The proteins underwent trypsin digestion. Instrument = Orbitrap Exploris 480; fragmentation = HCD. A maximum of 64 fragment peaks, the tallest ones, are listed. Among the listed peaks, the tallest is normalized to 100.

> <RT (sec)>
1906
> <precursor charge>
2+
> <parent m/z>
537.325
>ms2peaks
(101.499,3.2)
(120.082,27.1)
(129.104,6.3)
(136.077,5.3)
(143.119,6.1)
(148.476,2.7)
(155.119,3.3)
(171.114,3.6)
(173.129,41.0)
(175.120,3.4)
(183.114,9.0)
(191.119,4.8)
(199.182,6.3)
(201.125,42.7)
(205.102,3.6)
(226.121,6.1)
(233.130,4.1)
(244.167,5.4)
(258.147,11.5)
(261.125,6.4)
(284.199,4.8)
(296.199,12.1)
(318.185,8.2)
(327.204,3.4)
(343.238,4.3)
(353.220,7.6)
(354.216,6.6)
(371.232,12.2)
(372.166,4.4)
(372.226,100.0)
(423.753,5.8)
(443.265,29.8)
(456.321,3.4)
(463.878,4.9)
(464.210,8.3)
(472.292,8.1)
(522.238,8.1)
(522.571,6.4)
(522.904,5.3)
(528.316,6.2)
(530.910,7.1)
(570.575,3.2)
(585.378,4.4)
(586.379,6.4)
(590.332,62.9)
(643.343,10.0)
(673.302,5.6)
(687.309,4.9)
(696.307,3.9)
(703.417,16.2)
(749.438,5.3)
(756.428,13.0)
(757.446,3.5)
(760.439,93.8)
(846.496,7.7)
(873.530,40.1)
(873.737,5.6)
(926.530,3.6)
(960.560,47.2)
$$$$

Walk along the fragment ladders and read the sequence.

From precursor m/z 537.325 and charge 2+, the neutral mass comes to 1072.635 Da.

y series, C-terminal end first, starting from the mass of water plus a proton (19.018):
y? 372.226: +353.208 = an unassigned stretch
y? 443.265: +71.039 = A
y? 590.332: +147.067 = F
y? 703.417: +113.085 = L/I
y? 760.439: +57.022 = G
y? 873.530: +113.091 = L/I
y? 960.560: +87.030 = S
Going from the last y ion to the whole peptide (MH+): 113.08 = L/I

b series, read from the N-terminus, starting from a proton (1.007):
b2 201.125: +200.118 = a mass that would fit L/I + S, or T + V
b4 371.232: +170.107 = a mass that would fit A + V, or G + L/I

Partial sequence: LSLGLFA[353.208]. Mass does not tell L from I, so L stands for either.

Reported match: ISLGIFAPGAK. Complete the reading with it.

The gap of 353.208 is PGAK, calculated 353.206.
The peptide's calculated mass is 1072.628 Da.

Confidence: very strong, 99%
Peaks accounted for:
372.226,y4
760.439,y8
590.332,y6
960.560,y10
201.125,b2
173.129,a2
873.530,y9
443.265,y5
120.082,F immonium
703.417,y7
371.232,b4
296.199,b3-H2O
258.147,y3-NH3
183.114,b2-H2O
318.185,internal GIF
353.220,b4-H2O
354.216,y4-H2O
129.104,y1-H2O
528.316,prec-H2O^2+
226.121,internal APG
143.119,internal LG-CO
284.199,internal LGI
343.238,a4
171.114,internal LG